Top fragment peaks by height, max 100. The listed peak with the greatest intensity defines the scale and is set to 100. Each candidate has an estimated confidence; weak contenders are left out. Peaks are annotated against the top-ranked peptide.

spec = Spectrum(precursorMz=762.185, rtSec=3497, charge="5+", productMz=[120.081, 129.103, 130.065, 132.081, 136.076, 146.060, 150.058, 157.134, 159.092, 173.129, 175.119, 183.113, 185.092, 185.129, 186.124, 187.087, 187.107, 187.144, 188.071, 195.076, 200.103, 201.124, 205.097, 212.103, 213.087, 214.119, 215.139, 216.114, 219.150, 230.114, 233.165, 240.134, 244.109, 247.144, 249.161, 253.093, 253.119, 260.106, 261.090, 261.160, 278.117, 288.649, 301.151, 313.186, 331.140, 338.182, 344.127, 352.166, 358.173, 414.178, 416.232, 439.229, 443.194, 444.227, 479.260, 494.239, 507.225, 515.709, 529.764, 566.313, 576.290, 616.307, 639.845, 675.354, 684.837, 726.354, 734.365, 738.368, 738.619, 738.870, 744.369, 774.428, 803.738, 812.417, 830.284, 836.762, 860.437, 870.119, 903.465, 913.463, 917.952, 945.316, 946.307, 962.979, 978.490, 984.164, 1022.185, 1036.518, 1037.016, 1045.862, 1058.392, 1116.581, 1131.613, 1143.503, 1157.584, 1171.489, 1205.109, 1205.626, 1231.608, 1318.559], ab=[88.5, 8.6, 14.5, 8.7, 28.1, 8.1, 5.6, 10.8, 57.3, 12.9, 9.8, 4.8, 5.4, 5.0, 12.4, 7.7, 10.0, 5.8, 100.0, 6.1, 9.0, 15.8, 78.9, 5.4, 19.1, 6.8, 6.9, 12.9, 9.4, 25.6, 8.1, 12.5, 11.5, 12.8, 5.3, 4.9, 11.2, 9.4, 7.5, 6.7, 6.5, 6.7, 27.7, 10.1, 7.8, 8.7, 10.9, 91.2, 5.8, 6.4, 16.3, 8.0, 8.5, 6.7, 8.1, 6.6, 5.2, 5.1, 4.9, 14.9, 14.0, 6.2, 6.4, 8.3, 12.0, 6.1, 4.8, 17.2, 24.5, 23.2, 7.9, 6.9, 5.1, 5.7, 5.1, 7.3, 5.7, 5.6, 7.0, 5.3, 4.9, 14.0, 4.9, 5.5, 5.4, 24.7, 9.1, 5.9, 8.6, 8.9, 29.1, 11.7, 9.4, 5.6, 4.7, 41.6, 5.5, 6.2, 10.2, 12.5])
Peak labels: 120.081 is immonium F | 136.076 is immonium Y | 159.092 is immonium W | 173.129 is a2 | 175.119 is y1 | 183.113 is b2-18 | 201.124 is b2 | 240.134 is b3-18 | 288.649 is y4^2 | 301.151 is int(TQA) | 313.186 is int(QAL) | 331.140 is int(SGW) | 338.182 is y2 | 344.127 is int(PDM) | 416.232 is a4 | 439.229 is y3 | 443.194 is int(PDMV) | 444.227 is b4 | 576.290 is y4 | 616.307 is y10^2 | 675.354 is y5 | 684.837 is y11^2 | 726.354 is b7-18 | 744.369 is b7 | 774.428 is y6 | 803.738 is y20^3 | 836.762 is y21^3 | 903.465 is y7 | 913.463 is y23^3 | 962.979 is y16^2 | 984.164 is y25^3 | 1036.518 is y17^2 | 1037.016 is y17^2 iso1 | 1116.581 is y9 | 1205.109 is y20^2 | 1231.608 is y10
Rank 1: ISGWTQALPDMVVSHLFGKEEIHN(deam)NVEVVHTYR
Assignment confidence: 95%
Other contenders: none
Mods: deamidation on N24 | Formula: C171H260N46O51S | Monoisotopic mass: 3805.8886 Da | Share of listed intensity explained: 36% | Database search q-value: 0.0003 | Protein: Protein NDRG1 (Ndrg1, Q62433) | Residues: 180-212 | Organism: Mus musculus | Neutral mass: 3805.889 Da

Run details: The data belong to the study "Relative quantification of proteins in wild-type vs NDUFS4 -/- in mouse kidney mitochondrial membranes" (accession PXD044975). Biological source: Mus musculus. Recorded for this sample: material: kidney mitochondrial membranes; genotype: wild type; health: healthy; time: age 4-5 weeks. Digestion of the proteins employed trypsin. Fragment spectra were generated by HCD and measured on Q Exactive HF.